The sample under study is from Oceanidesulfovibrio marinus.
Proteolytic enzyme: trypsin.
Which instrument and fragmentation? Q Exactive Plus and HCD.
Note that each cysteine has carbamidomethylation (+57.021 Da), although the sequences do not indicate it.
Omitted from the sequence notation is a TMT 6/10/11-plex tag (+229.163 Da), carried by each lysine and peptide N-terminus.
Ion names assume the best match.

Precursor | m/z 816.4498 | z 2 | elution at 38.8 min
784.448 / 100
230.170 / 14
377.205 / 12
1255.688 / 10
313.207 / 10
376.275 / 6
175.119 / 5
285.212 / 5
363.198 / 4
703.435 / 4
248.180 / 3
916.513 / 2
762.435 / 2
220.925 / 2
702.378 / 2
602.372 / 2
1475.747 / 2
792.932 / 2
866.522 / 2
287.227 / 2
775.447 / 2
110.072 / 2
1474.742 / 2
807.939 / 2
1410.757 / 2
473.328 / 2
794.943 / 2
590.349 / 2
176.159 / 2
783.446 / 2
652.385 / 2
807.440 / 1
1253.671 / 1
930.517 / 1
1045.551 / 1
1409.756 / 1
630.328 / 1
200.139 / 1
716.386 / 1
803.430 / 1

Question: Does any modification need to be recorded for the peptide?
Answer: Yes. Reportable: oxidation on M1.

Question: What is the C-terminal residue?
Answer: Arginine [R].

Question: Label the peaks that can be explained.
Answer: 175.12: y1, 363.20: y3, 702.38: y6, 803.43: y7, 916.51: y8, 1045.55: y9, 1255.69: y11, 377.21: b1, 716.39: b4, 930.52: b6, 652.39: b4-CH4SO, 866.52: b6-CH4SO, 784.45: parent-CH4SO²⁺, 807.44: parent-H2O²⁺, 807.94: parent-NH3²⁺, 230.17: intact tag

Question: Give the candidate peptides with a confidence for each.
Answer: M[Oxidation]PIELTPLESTR, 99%

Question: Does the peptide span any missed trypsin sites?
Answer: No, none.